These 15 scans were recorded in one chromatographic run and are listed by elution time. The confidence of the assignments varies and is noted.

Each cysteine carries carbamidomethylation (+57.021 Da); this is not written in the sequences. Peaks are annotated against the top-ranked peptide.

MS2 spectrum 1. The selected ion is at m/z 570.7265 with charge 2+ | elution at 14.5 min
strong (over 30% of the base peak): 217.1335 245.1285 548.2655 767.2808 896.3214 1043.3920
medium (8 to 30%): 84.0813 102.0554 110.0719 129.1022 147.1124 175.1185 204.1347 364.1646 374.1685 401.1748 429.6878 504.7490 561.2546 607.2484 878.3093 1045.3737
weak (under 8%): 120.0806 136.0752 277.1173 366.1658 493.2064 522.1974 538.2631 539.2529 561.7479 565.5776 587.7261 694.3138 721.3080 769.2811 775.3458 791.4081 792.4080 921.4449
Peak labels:
mz,ion
147.1124,y1 +K
204.1347,y2 +G
364.1646,y3 +C
493.2064,y4 +E
607.2484,y5 +N
767.2808,y6 +C
896.3214,y7 +E
1043.3920,y8 +F
522.1974,y8++
245.1285,b2 +PF
374.1685,b3 +E
129.1022,y1-H2O
878.3093,y7-H2O
217.1335,a2
277.1173,internal FE
84.0813,immonium K-NH3
102.0554,immonium E
120.0806,immonium F
Top hit: PFECNECGK
Chance of being right: 80%
Also possible: PFECDQCGK, probability 5%

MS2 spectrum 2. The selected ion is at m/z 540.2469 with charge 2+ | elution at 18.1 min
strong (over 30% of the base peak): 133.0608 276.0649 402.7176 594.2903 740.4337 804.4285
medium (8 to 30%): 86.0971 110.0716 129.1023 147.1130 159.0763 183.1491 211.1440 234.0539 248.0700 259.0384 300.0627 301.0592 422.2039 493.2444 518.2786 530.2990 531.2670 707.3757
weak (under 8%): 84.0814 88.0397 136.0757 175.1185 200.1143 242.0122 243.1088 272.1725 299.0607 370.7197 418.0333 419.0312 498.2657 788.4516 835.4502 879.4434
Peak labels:
mz,ion
147.1130,y1 +K
422.2039,y3 +M(ox)Q
493.2444,y4 +A
594.2903,y5 +T
707.3757,y6 +I
804.4285,y7 +P
402.7176,y7++
276.0649,b2 +DC
129.1023,y1-H2O
740.4337,y7-CH4SO
370.7197,y7-CH4SO++
88.0397,a1
248.0700,a2
183.1491,internal PI-CO
211.1440,internal PI
84.0814,immonium K-NH3
86.0971,immonium L/I
Top hit: DCPITAM(ox)QK
Chance of being right: 99%
Matched intensity: 58%
Protein: Cyclic AMP-responsive element-binding protein 5 (CREB5, Q02930)
Location: 440-448
Order not shown by the fragments: D1-C2, M7-Q8

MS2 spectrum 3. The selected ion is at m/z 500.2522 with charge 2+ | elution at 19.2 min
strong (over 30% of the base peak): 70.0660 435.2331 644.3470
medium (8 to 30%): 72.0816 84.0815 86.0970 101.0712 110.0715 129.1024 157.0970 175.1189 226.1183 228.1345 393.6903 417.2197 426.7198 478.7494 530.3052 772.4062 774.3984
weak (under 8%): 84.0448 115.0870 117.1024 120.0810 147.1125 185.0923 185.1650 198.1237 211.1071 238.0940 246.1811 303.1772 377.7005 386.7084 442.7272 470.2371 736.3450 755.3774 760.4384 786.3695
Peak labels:
mz,ion
175.1189,y1 +R
303.1772,y2 +Q
417.2197,y3 +N
530.3052,y4 +L
644.3470,y5 +N
772.4062,y6 +Q
386.7084,y6++
435.2331,y7++ +P
755.3774,y6-NH3
426.7198,y7-NH3++
198.1237,internal PQ-CO
226.1183,internal PQ
228.1345,internal NL
470.2371,internal QNLN
70.0660,immonium P
84.0448,immonium Q-NH3
86.0970,immonium L/I
101.0712,immonium Q
Top hit: (carb)-SPQNLNQR
Chance of being right: 99%
Matched intensity: 64%
Protein: Zinc finger MYM-type protein 2 (ZMYM2, Q9UBW7)
Location: 1314-1321
Order not shown by the fragments: none

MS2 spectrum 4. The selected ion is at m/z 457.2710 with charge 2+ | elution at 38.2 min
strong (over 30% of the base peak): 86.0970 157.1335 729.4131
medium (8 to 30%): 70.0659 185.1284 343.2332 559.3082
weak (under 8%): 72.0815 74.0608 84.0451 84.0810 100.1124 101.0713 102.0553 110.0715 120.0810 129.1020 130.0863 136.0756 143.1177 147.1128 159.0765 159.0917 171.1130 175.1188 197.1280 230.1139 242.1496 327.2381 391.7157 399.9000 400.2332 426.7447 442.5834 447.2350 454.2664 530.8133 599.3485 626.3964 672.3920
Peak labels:
mz,ion
147.1128,y1 +K
343.2332,y3 +PV
559.3082,y5 +SE
672.3920,y6 +I
729.4131,y7 +G
185.1284,b2 +AI
242.1496,b3 +G
129.1020,y1-H2O
130.0863,y1-NH3
454.2664,y4-H2O
157.1335,a2
143.1177,internal IG-CO
171.1130,internal IG
197.1280,internal PV
70.0659,immonium P
72.0815,immonium V
84.0451,immonium E-H2O
84.0810,immonium K-NH3
86.0970,immonium L/I
102.0553,immonium E
Top hit: AIGISEPVK
Chance of being right: 99%
Matched intensity: 88%
Protein: General transcription factor II-I repeat domain-containing protein 1 (GTF2IRD1, Q9UHL9)
Location: 580-588
Order not shown by the fragments: A1-I2, S5-E6, P7-V8

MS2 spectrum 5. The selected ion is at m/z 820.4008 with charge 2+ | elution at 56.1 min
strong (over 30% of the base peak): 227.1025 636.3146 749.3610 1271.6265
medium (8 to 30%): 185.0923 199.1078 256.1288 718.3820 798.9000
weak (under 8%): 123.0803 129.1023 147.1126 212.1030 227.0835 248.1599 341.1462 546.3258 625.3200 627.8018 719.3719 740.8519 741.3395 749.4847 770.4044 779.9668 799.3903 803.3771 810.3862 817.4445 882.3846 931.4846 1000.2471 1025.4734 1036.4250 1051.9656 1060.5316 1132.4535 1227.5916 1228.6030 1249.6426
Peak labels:
mz,ion
147.1126,y1 +K
248.1599,y2 +T
546.3258,y5 +AVQ
718.3820,y7 +GD
817.4445,y8 +V
931.4846,y9 +N
1060.5316,y10 +E
1271.6265,y12 +PN
636.3146,y12++
749.3610,y14++ +PE
129.1023,y1-H2O
627.8018,y12-NH3++
740.8519,y14-NH3++
199.1078,internal PE-CO
212.1030,internal PN
227.1025,internal PE
341.1462,internal EPN
Top hit: (carb)-VPEPNENVGDAVQTK
Chance of being right: 99%
Matched intensity: 72%
Protein: Pogo transposable element with ZNF domain (POGZ, Q7Z3K3)
Location: 450-464
Order not shown by the fragments: P2-E3, P4-N5, G9-D10, A11-Q13

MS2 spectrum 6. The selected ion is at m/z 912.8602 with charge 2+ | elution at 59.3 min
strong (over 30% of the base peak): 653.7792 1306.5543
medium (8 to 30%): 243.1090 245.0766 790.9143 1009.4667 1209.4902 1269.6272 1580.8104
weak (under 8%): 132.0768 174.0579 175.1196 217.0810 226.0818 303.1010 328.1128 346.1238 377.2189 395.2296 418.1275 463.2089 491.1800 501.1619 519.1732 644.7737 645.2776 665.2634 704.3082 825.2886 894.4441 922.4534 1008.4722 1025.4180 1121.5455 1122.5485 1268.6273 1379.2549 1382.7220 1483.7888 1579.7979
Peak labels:
mz,ion
175.1196,y1 +R
463.2089,y3 +CQ
665.2634,y5 +SD
825.2886,y6 +C
1025.4180,y8 +LS
1209.4902,y10 +PS
1306.5543,y11 +P
653.7792,y11++
704.3082,y12++ +T
174.0579,b1 +(ac)-M
303.1010,b2 +E
418.1275,b3 +D
519.1732,b4 +T
644.7737,y11-H2O++
645.2776,y11-NH3++
501.1619,b4-H2O
491.1800,a4
217.0810,internal DT
245.0766,internal ED
328.1128,internal EDT-H2O
346.1238,internal EDT
395.2296,internal PPSL
Top hit: (ac)-MEDTPPSLSCSDCQR
Chance of being right: 99%
Matched intensity: 67%
Protein: Zinc finger protein 646 (ZNF646, O15015)
Location: 1-15
Order not shown by the fragments: P6-S7, L8-S9, S11-D12, C13-Q14

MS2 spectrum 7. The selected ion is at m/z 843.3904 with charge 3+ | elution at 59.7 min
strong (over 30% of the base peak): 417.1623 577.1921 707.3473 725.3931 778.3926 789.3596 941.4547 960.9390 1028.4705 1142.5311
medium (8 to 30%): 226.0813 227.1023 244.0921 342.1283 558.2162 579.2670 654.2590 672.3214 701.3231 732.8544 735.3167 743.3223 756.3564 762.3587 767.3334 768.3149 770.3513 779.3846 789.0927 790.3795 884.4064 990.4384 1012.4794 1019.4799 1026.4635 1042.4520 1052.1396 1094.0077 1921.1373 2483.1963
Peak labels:
mz,ion
707.3473,y6
778.3926,y7 +A
941.4547,y8 +Y
1028.4705,y9 +S
884.4064,y16++
1012.4794,y19++ +ANA
1094.0077,y20++ +Y
1142.5311,y21++ +P
244.0921,b2 +EN
226.0813,b2-H2O
558.2162,b5-NH3
1042.4520,b10-NH3
342.1283,internal PDE
Top hit: ENPYANAGKNPDEVSYAGDNFVR via the M+1 peak
Chance of being right: 90%
Matched intensity: 44%
Protein: Pre-mRNA-splicing factor SLU7 (SLU7, O95391)
Location: 294-316
Order not shown by the fragments: E1-N2, A5-A7, G8-V14, G18-R23

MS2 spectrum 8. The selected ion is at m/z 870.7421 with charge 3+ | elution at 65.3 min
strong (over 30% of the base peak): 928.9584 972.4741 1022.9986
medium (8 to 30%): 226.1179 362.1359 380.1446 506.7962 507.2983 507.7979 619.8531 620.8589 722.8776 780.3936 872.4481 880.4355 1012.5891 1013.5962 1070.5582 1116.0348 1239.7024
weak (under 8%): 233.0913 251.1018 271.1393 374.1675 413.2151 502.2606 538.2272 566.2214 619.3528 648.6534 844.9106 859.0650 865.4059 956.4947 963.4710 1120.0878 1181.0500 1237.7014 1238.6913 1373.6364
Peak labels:
mz,ion
502.2606,y10++
722.8776,y15++
780.3936,y16++ +D
844.9106,y17++ +E
880.4355,y18++ +A
928.9584,y19++ +P
972.4741,y20++ +S
1022.9986,y21++ +T
1116.0348,y22++ +W
251.1018,b2 +YS
380.1446,b3 +E
566.2214,b4 +W
963.4710,y20-H2O++
233.0913,b2-H2O
362.1359,b3-H2O
538.2272,a4
Top hit: YSEWTSPAEDSSPGISLSSSRGPGR
Chance of being right: 90%
Matched intensity: 58%
Protein: RecQ-like DNA helicase BLM (BLM, P54132)
Location: 1285-1309
Order not shown by the fragments: Y1-S2, S11-I15, S16-R25

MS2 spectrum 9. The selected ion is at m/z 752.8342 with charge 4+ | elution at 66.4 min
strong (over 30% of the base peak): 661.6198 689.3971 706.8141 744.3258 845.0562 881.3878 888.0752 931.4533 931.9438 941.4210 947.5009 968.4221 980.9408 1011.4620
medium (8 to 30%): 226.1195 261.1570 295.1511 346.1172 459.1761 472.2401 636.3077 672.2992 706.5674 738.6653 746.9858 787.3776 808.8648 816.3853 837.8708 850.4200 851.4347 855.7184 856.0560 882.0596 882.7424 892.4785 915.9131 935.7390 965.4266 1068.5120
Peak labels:
mz,ion
261.1570,y2 +NK
931.4533,y15++
1011.4620,y16++ +C
845.0562,y21+++
888.0752,y22+++ +E
941.4210,y23+++ +C
346.1172,b3 +NAC
Top hit: NACESSSHICPYCNREFTYIGSLNK via the M+1 peak
Chance of being right: 90%
Matched intensity: 28%
Protein: PR domain zinc finger protein 2 (PRDM2, Q13029)
Location: 1448-1472
Order not shown by the fragments: N1-A2, S5-I9, P11-L23, N24-K25

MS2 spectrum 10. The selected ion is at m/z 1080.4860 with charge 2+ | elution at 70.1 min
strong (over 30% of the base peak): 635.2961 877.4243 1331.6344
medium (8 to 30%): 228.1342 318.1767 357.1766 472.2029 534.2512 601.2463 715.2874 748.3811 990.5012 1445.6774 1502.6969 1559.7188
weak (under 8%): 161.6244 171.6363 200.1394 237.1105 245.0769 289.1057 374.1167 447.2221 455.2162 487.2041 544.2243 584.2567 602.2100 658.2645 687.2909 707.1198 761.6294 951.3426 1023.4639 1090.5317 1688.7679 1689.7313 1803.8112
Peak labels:
mz,ion
318.1767,y3 +GNK
447.2221,y4 +E
534.2512,y5 +S
635.2961,y6 +T
748.3811,y7 +I
877.4243,y8 +E
990.5012,y9 +I
1331.6344,y12 +PDE
1445.6774,y13 +N
1502.6969,y14 +G
1559.7188,y15 +G
1688.7679,y16 +E
1023.4639,y19++ +IED
228.1342,b2 +(carb)-AI
357.1766,b3 +E
472.2029,b4 +D
601.2463,b5 +E
658.2645,b6 +G
715.2874,b7 +G
200.1394,a2
687.2909,a7
245.0769,internal ED
374.1167,internal EDE
455.2162,internal PDEI
487.2041,internal IEDE
584.2567,internal PDEIE
Top hit: (carb)-AIEDEGGNPDEIEITSEGNK
Chance of being right: 99%
Matched intensity: 90%
Protein: Scaffold attachment factor B1 (SAFB, Q15424)
Location: 64-83
Order not shown by the fragments: P9-E11, G18-K20

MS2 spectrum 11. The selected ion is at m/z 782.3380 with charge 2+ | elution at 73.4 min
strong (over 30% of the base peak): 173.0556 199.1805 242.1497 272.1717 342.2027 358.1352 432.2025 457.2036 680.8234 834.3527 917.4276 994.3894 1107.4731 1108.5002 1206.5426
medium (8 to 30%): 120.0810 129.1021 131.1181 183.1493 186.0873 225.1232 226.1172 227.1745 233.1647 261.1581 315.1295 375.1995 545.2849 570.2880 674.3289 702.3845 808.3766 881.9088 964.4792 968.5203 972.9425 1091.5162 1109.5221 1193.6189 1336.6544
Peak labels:
mz,ion
272.1717,y2 +PR
432.2025,y3 +C
545.2849,y4 +L
674.3289,y5 +E
834.3527,y6 +C
994.3894,y7 +C
1107.4731,y8 +L
1206.5426,y9 +V
173.0556,b1 +(carb)-E
358.1352,b3 +GQ
457.2036,b4 +V
570.2880,b5 +L
186.0873,internal GQ
Top hit: (carb)-EGQVLCCELCPR
Chance of being right: 99%
Matched intensity: 45%
Protein: MYND-type zinc finger-containing chromatin reader ZMYND8 (ZMYND8, Q9ULU4)
Location: 97-108
Order not shown by the fragments: G2-Q3, P11-R12

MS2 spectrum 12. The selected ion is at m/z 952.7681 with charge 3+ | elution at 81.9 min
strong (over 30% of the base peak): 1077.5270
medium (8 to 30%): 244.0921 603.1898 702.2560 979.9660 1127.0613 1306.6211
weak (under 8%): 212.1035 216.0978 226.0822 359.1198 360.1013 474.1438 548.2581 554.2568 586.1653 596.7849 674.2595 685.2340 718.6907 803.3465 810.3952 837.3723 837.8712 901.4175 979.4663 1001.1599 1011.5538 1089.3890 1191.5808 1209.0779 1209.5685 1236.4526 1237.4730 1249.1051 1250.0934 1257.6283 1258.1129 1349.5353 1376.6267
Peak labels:
mz,ion
1011.5538,y8
901.4175,y15++
979.4663,y17++ +GV
1077.5270,y19++ +PV
1127.0613,y20++ +V
1191.5808,y21++ +E
1249.1051,y22++ +D
244.0921,b2 +NE
359.1198,b3 +D
474.1438,b4 +D
603.1898,b5 +E
702.2560,b6 +V
226.0822,b2-H2O
586.1653,b5-NH3
685.2340,b6-NH3
216.0978,a2
674.2595,a6
212.1035,internal NP
360.1013,internal EDD
979.9660,y17++ isotope
Top hit: NEDDEVPVGVEMAENTDNPLRCPVR via the M+1 peak
Chance of being right: 90%
Matched intensity: 66%
Protein: Zinc finger MYM-type protein 4 (ZMYM4, Q5VZL5)
Location: 1447-1471
Order not shown by the fragments: N1-E2, P7-V8, G9-V10, E11-D17, N18-R25

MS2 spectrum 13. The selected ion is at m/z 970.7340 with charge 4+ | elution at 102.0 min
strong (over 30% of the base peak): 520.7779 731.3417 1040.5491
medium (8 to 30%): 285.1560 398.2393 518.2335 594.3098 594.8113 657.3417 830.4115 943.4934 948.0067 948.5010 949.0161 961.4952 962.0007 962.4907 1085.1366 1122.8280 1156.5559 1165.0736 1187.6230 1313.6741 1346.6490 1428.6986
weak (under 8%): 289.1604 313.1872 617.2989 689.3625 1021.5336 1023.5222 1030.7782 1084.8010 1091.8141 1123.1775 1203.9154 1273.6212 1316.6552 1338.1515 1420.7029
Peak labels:
mz,ion
289.1604,y2 +NR
518.2335,y4 +ND
617.2989,y5 +V
731.3417,y6 +N
830.4115,y7 +V
943.4934,y8 +L
1040.5491,y9 +P
520.7779,y9++
1187.6230,y10 +F
594.3098,y10++
1316.6552,y11 +E
313.1872,b4
689.3625,b7 +TQF
1021.5336,b21++
1165.0736,b24++ +SAE
1023.5222,y9-NH3
962.0007,b20-H2O++
962.4907,b20-NH3++
1156.5559,b24-NH3++
1273.6212,b26-NH3++
1338.1515,b27-NH3++
285.1560,internal GQV
594.8113,y10++ isotope
Top hit: AGIATQFSTANGQVNLRGPGTSAEFSEFPLVNVNDNR via the M+1 peak
Chance of being right: 90%
Matched intensity: 68%
Protein: Zinc finger protein 148 (ZNF148, Q9UQR1)
Location: 742-778
Order not shown by the fragments: A1-A4, T5-F7, S8-T21, S22-E24, F25-S26, N34-D35, N36-R37

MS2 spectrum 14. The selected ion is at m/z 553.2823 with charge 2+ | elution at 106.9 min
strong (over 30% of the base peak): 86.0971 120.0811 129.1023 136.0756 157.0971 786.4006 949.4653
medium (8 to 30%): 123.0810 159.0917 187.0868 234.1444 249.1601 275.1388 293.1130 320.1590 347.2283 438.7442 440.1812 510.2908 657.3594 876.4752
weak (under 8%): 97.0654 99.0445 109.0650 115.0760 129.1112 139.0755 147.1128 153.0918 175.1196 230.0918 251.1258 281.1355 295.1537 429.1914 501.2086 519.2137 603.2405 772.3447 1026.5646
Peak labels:
mz,ion
147.1128,y1 +K
234.1444,y2 +S
347.2283,y3 +L
510.2908,y4 +Y
657.3594,y5 +F
786.4006,y6 +E
949.4653,y7 +Y
157.0971,b1 +(carb)-L
320.1590,b2 +Y
129.1023,a1
293.1130,internal YE
440.1812,internal YEF
603.2405,internal YEFY
86.0971,immonium L/I
120.0811,immonium F
136.0756,immonium Y
Top hit: (carb)-LYEFYLSK
Chance of being right: 99%
Matched intensity: 71%
Protein: Zinc finger MYM-type protein 4 (ZMYM4, Q5VZL5)
Location: 1472-1479
Order not shown by the fragments: none

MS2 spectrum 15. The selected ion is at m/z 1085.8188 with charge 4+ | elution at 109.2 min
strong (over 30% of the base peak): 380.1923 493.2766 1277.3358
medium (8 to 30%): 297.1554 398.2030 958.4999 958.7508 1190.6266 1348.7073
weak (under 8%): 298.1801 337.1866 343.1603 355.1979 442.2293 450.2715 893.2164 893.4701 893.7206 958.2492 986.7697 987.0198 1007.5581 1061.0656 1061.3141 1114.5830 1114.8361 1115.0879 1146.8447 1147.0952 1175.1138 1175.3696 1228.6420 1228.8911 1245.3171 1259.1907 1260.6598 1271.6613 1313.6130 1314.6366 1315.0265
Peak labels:
mz,ion
1259.1907,y22++
1190.6266,y31+++
1277.3358,y33+++ +PY
1315.0265,y34+++ +I
1348.7073,y35+++ +T
297.1554,b3 +(carb)-GPV
398.2030,b4 +T
380.1923,b4-H2O
493.2766,b5-H2O
Top hit: (carb)-GPVTIPYPLFQSHVEDLYVEGLPEGIPFRRPSTYGIPR
Chance of being right: 60%

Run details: Sample: Homo sapiens. The protease here was trypsin. Fragmentation was carried out by HCD.